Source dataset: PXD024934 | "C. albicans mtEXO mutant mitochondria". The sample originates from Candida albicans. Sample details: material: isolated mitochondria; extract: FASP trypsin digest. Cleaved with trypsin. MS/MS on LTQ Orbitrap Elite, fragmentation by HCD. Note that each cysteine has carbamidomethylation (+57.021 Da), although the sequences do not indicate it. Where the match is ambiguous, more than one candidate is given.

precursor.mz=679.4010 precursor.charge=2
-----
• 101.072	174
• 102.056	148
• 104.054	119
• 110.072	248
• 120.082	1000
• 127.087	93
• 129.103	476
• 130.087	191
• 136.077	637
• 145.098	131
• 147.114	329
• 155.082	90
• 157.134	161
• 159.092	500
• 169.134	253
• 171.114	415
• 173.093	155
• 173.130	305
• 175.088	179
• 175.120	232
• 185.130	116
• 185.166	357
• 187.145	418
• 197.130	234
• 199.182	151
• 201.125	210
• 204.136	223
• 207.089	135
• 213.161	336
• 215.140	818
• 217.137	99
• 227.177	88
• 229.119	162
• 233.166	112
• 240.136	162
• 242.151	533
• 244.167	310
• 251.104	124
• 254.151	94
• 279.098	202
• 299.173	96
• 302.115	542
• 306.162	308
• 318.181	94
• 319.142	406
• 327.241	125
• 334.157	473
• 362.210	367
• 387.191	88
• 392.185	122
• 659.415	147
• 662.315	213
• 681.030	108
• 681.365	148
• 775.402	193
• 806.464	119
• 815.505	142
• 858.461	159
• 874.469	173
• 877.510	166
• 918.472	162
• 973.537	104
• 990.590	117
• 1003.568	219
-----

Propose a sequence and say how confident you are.
1) LGAIGMGVGTALIGK	confident

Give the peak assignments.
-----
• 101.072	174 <?>
• 102.056	148 <?>
• 104.054	119 <imm M>
• 110.072	248 <?>
• 120.082	1000 <?>
• 127.087	93 <?>
• 129.103	476 <y1-H2O>
• 130.087	191 <y1-NH3>
• 136.077	637 <?>
• 145.098	131 <?>
• 147.114	329 <y1>
• 155.082	90 <?>
• 157.134	161 <?>
• 159.092	500 <?>
• 169.134	253 <?>
• 171.114	415 <b2>
• 173.093	155 <?>
• 173.130	305 <?>
• 175.088	179 <?>
• 175.120	232 <?>
• 185.130	116 <?>
• 185.166	357 <?>
• 187.145	418 <?>
• 197.130	234 <?>
• 199.182	151 <?>
• 201.125	210 <?>
• 204.136	223 <y2>
• 207.089	135 <?>
• 213.161	336 <?>
• 215.140	818 <?>
• 217.137	99 <?>
• 227.177	88 <?>
• 229.119	162 <?>
• 233.166	112 <?>
• 240.136	162 <?>
• 242.151	533 <b3>
• 244.167	310 <?>
• 251.104	124 <?>
• 254.151	94 <?>
• 279.098	202 <?>
• 299.173	96 <?>
• 302.115	542 <?>
• 306.162	308 <?>
• 318.181	94 <?>
• 319.142	406 <?>
• 327.241	125 <?>
• 334.157	473 <?>
• 362.210	367 <?>
• 387.191	88 <?>
• 392.185	122 <?>
• 659.415	147 <y7>
• 662.315	213 <?>
• 681.030	108 <?>
• 681.365	148 <?>
• 775.402	193 <?>
• 806.464	119 <?>
• 815.505	142 <y9>
• 858.461	159 <?>
• 874.469	173 <?>
• 877.510	166 <?>
• 918.472	162 <?>
• 973.537	104 <?>
• 990.590	117 <?>
• 1003.568	219 <y11>
-----